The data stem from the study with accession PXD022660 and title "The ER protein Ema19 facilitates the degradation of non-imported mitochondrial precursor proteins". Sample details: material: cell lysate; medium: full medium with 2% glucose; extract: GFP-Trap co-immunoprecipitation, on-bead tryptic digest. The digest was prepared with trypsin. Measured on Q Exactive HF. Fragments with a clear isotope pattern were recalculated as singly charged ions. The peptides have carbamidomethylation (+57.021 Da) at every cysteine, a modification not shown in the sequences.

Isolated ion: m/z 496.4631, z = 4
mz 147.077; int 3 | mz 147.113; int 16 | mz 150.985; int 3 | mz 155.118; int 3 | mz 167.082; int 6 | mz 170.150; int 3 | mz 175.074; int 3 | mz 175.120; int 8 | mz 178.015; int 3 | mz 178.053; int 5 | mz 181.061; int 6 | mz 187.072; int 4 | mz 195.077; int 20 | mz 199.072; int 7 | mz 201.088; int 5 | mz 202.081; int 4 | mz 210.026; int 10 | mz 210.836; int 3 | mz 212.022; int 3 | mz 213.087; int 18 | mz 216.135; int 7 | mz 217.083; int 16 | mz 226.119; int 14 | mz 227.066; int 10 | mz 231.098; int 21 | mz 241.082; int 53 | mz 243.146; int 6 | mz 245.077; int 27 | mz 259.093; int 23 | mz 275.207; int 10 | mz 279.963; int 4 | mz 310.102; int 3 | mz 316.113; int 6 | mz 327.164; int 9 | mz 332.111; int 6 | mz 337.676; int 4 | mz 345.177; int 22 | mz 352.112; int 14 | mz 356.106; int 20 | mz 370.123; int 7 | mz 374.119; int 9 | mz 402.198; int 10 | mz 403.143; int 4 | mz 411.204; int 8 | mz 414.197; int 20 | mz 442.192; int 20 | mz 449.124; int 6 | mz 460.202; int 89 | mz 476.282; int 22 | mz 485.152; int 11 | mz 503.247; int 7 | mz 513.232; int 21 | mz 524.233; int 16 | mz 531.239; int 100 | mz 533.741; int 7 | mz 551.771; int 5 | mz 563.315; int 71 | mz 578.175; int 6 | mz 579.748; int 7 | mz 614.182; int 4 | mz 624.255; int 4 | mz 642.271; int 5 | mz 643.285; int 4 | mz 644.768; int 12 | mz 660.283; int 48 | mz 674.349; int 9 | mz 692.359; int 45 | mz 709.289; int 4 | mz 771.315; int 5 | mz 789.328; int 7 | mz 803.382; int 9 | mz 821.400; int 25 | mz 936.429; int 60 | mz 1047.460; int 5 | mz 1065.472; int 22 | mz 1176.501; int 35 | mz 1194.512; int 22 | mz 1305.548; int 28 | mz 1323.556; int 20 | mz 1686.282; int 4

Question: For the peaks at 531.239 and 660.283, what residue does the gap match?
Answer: For a gap of 129.044, the match is glutamate (E), with residue mass 129.043.

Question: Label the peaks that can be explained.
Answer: y1 +K at 147.113, y2 +K at 275.207, y4 +SN at 476.282, y5 +S at 563.315, y6 +E at 692.359, y7 +E at 821.400, y7++ at 411.204, y8 +D at 936.429, y9 +E at 1065.472, y10 +E at 1194.512, y11 +E at 1323.556, b2 +KS at 216.135, b3 +E at 345.177, b4 +D at 460.202, b5 +A at 531.239, b6 +E at 660.283, b7 +E at 789.328, y6-H2O at 674.349, y6-H2O++ at 337.676, y7-H2O at 803.382, y7-H2O++ at 402.198, y9-H2O at 1047.460, y9-H2O++ at 524.233, y10-H2O at 1176.501, y11-H2O at 1305.548, b3-H2O at 327.164, b4-H2O at 442.192, b5-H2O at 513.232, b6-H2O at 642.271, b7-H2O at 771.315, a5 at 503.247, internal DA at 187.072, internal SE-H2O at 199.072, internal AE at 201.088, internal SN at 202.081, internal SE at 217.083, internal ED-H2O at 227.066, internal EE-CO at 231.098, internal EE-H2O at 241.082, internal NK at 243.146, internal ED at 245.077, internal EE at 259.093, internal EDA at 316.113, internal SED at 332.111, internal EED-H2O at 356.106, internal EED at 374.119, internal SEDA at 403.143

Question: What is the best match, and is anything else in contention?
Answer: {"KSEDAEEEEDEESSNKK": 0.99}

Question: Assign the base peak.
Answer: The peak at m/z 531.239 is b5: the first 5 residues (KSEDA), charge 1+.

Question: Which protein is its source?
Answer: Nuclear localization sequence-binding protein (NSR1, P27476, Saccharomyces cerevisiae), residues 142 to 158.

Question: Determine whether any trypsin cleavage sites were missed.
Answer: Total missed: 2 (after K1 and K16).

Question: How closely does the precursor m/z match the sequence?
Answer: Error in ppm: -0.2 (calculated m/z 496.4632).